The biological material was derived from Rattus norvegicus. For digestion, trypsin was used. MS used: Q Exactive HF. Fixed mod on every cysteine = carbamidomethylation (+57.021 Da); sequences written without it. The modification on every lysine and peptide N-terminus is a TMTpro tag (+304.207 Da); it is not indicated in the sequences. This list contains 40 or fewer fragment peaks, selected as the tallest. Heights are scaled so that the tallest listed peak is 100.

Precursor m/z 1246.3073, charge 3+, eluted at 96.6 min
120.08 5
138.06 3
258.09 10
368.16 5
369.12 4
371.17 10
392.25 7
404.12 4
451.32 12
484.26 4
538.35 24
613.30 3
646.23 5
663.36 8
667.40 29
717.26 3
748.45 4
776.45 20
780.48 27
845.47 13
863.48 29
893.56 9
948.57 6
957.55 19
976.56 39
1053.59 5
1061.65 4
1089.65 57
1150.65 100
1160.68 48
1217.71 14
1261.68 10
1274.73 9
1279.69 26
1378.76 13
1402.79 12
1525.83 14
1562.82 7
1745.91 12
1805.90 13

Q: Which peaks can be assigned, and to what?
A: y1 +K (451.32); y2 +S (538.35); y3 +E (667.40); y4 +I (780.48); y5 +I (893.56); y6 +C (1053.59); y7 +P (1150.65); y8 +E (1279.69); y9 +V (1378.76); y10 +F (1525.83); y12 +GY (1745.91); b1 +S (392.25); b4 +SPS (663.36); b5 +L (776.45); b6 +S (863.48); b7 +I (976.56); b8 +L (1089.65); b9 +A (1160.68); b10 +G (1217.71); b11 +G (1274.73); b12 +Q (1402.79); b13 +C (1562.82); b15 +NE (1805.90); y8-H2O (1261.68); b6-H2O (845.47); a5 (748.45); a7 (948.57); a8 (1061.65); int PC (258.09); int GYF (368.16); int PCI (371.17); int CNE (404.12); int PCII (484.26); int PCIIE (613.30); imm(F) (120.08)

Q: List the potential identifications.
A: {"SSPSLSILAGGQCNESVGYFVEPCIIESK": "very high, 99%"}

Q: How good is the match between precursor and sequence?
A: Calculated m/z: 1246.3068; error: +0.4 ppm.

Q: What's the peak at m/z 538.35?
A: m/z 538.35, ion y2, the last 2 residues (SK), charge 1+.